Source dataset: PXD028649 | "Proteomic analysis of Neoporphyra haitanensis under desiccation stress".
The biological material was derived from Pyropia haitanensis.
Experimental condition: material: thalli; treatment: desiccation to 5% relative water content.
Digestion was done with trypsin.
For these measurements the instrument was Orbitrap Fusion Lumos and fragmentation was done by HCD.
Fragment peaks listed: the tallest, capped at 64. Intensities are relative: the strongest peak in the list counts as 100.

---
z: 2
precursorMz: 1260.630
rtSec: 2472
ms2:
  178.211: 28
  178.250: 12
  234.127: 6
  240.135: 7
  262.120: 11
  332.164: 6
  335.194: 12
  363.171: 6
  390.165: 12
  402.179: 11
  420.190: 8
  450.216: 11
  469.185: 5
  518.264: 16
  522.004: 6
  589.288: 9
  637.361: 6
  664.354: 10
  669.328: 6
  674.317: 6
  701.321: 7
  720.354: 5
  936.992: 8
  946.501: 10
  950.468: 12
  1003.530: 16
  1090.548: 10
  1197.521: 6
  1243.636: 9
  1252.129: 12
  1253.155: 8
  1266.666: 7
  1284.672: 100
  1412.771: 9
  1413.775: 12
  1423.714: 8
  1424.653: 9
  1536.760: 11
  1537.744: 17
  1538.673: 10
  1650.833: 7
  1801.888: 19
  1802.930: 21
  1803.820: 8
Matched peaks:
y3 +TSK: 335.194
y4 +D: 450.216
y6 +TL: 664.354
y9 +PEI: 1003.530
y10 +S: 1090.548
y12 +PP: 1284.672
y13 +K: 1412.771
y16 +PYE: 1801.888
y17(2+) +A: 936.992
b2 +NF: 262.120
b3 +T: 363.171
b4 +G: 420.190
y12-H2O: 1266.666
b4-H2O: 402.179
b7-H2O: 701.321
a2: 234.127
parent-NH3(2+): 1252.129
int(APY): 332.164
int(PYE): 390.165
int(PYEK): 518.264
y13 M+1: 1413.775
Peptide: NFTGIDAPYEKPPSPEITLDTSK - firm